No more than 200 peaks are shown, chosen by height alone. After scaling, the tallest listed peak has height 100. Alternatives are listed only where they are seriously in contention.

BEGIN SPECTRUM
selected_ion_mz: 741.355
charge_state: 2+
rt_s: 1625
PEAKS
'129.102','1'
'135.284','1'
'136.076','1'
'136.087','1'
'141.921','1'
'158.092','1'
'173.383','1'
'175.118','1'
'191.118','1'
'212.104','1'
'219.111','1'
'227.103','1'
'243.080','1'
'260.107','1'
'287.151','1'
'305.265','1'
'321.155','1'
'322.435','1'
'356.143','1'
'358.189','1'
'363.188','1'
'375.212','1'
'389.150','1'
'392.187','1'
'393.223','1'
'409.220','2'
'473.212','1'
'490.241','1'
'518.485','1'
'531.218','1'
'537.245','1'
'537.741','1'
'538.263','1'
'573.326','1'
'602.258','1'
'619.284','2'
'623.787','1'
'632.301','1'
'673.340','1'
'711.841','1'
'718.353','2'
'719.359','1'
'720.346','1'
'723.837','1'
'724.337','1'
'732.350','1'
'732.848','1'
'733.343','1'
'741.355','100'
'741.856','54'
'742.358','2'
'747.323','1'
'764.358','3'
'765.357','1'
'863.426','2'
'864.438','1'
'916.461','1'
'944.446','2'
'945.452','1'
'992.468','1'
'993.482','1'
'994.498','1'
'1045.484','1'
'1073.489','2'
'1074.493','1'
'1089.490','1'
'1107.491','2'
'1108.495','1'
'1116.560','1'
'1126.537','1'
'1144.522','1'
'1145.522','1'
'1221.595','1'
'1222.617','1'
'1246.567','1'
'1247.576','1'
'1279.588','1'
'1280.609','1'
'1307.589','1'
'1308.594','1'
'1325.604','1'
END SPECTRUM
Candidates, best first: {"AFRDEVPEEAYR": "99%"}
Chemical formula: C65H96N18O22
Monoisotopic mass: 1480.6947 Da
Share of listed intensity explained: 94%
Bonds covered: 9 of 11
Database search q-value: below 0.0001
Organism: Ferrimicrobium acidiphilum
Observed mass: 1480.695 Da
Order not shown by the fragments: A1-F2, P7-E8
Interpreted peaks: 136.076: immonium Y, 158.092: y1-NH3, 175.118: y1, 191.118: a2, 219.111: b2, 227.103: int PE, 321.155: y2-NH3, 356.143: int PEE, 358.189: b3-NH3, 375.212: b3, 392.187: y3-NH3, 409.220: y3, 473.212: b4-NH3, 490.241: b4, 537.245: b9++, 538.263: y4, 602.258: b5-NH3, 619.284: b5, 623.787: y10-NH3++, 632.301: y10++, 718.353: b6, 719.359: b6 isotope, 732.350: precursor-H2O++, 732.848: precursor-NH3++, 733.343: precursor-NH3++ isotope, 741.355: precursor++, 741.856: precursor++ isotope, 742.358: precursor++ 2nd isotope, 747.323: y6-NH3, 764.358: y6, 765.357: y6 isotope, 863.426: y7, 944.446: b8, 945.452: b8 isotope, 992.468: y8, 1073.489: b9, 1074.493: b9 isotope, 1089.490: y9-H2O, 1107.491: y9, 1108.495: y9 isotope, 1144.522: b10, 1145.522: b10 isotope, 1246.567: y10-NH3, 1247.576: y10-NH3 isotope, 1279.588: a11, 1307.589: b11, 1308.594: b11 isotope

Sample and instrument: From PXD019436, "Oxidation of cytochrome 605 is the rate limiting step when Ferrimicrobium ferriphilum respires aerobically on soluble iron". The sample analysed here came from Ferrimicrobium acidiphilum DSM 19497. Sample details: strain: DSM 19497; material: cells. The protein sample was treated with trypsin for digestion. Instrument: Orbitrap Fusion, HCD.